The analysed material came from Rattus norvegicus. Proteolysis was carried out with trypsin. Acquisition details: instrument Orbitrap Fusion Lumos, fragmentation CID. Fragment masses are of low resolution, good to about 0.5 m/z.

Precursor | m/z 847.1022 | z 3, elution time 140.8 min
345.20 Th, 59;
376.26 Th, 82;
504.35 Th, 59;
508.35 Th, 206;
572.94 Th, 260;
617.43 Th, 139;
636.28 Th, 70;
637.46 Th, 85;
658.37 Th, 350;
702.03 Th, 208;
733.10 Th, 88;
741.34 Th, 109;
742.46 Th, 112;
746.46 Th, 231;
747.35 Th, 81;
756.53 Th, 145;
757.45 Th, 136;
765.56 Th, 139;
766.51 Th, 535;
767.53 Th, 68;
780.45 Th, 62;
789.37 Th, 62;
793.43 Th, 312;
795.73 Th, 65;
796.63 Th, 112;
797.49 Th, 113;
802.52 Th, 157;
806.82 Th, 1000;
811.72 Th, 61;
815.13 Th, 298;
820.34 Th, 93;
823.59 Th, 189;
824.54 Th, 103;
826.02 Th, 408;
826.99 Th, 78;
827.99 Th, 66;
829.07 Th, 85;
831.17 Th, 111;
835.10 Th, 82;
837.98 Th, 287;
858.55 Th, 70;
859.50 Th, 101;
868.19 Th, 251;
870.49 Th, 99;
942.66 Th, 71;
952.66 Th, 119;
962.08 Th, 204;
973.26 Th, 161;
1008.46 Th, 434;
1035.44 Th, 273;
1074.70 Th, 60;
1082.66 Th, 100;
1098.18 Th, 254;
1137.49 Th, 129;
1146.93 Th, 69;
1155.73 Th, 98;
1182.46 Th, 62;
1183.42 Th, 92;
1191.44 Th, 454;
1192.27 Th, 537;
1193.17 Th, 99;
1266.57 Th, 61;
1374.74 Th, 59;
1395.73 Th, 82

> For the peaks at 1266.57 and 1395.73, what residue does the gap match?
The residue matching the gap of 129.16 is glutamate (E), residue mass 129.04.

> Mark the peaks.
376.26  y(1)
504.35  y(2)
617.43  y(3)
746.46  y(4)
859.50  y(5)
572.94  y(7)^2
637.46  y(8)^2
702.03  y(9)^2
766.51  y(10)^2
952.66  y(14)^2
1098.18  y(16)^2
345.20  b(1)
508.35  b(2)
636.28  b(3)
780.45  b(5)
1008.46  b(7)
1137.49  b(8)
1266.57  b(9)
1395.73  b(10)
962.08  b(14)^2
1082.66  b(16)^2
815.13  y(11)-18^2
747.35  y(4) isotope

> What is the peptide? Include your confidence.
1. [TMT6plex]-DYQGSLDEEEERIELQK[TMT6plex] 99%

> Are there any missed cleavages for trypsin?
Count: 1. Location: after R12.

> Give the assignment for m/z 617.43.
The m/z 617.43 peak is y(3), meaning the last 3 residues (LQK), charge 1+.

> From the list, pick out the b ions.
b1, b2, b3, b5, b7, b8, b9, b10, b14 and b16.

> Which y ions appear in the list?
y1, y2, y3, y4, y5, y7, y8, y9, y10, y14 and y16.